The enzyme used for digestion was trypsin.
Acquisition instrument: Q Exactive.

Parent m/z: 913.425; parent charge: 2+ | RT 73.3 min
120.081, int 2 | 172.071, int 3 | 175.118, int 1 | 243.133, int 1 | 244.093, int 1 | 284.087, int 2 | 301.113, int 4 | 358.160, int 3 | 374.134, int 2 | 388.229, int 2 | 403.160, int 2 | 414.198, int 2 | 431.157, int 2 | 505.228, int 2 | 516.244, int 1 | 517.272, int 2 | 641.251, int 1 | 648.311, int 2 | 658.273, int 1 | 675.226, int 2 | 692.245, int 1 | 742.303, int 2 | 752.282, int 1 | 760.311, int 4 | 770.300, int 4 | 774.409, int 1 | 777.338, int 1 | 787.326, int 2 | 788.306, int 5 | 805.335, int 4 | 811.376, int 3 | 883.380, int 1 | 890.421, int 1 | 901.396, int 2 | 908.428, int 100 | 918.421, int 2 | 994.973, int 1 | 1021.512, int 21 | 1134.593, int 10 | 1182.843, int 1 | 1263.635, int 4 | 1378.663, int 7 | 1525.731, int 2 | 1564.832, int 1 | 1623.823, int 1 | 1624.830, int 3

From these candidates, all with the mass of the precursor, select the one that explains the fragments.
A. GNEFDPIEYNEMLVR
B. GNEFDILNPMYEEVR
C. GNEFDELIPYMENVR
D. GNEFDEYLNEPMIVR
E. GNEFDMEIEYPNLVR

C, that is, GNEFDELIPYMENVR.

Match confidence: firm
Ion assignments:
| m/z | ion |
|---|---|
| 908.428 | y7 |
| 1021.512 | y8 |
| 1134.593 | y9 |
| 1378.663 | y11 |
| 788.306 | b7-NH3 |
| 301.113 | b3 |
| 1263.635 | y10 |
| 805.335 | b7 |
| 172.071 | b2 |
| 358.160 | int. DEL |
| 811.376 | y6 |
| 901.396 | b8-NH3 |
| 431.157 | b4-NH3 |
| 517.272 | y4 |
| 388.229 | y3 |
| 648.311 | y5 |
| 284.087 | b3-NH3 |
| 505.228 | int. FDEL |
| 1525.731 | y12 |
| 787.326 | b7-H2O |
| 120.081 | Imm-F |
| 675.226 | b6-NH3 |
| 918.421 | b8 |
| 175.118 | y1 |
| 692.245 | b6 |
| 890.421 | y7-H2O |
| 777.338 | a7 |
| 243.133 | int. EL |
| 244.093 | int. NE |